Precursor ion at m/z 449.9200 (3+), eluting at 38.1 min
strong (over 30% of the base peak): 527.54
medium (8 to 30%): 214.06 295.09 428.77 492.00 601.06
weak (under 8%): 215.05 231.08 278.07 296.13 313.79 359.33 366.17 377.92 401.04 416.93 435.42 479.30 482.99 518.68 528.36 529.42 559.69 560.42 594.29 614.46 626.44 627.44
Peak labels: y10++ 527.54; y9++ 492.00; y11++ 601.06; b2 295.09; y8++ 435.42; y6 626.44; y6++ 313.79; b3 366.17; y7++ 377.92; y6 iso1 627.44
Top hit: FM(ox)AIDKPGILAR [0.99]
PTMs: oxidation on M2
Formula: C61H102N16O16S
Theoretical neutral mass: 1346.7380 Da
Mass error: +0.1 ppm
Matched intensity: 72%
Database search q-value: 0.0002
Precursor neutral mass: 1346.738 Da

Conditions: Sample conditions: run type: fraction series; organism: Methanosaeta and Candidatus Velamenicoccus archaeovorus (enrichment culture); material: cells; medium: methanogenic medium with limonene as carbon source; extract: 10 000 S pellet (10kS cells); fraction: gel slice 01. Protein cleavage by trypsin. The fragmentation method was CID, and the measurements were made on LTQ Orbitrap Velos. The fragment scans are low resolution (about ±0.5 m/z).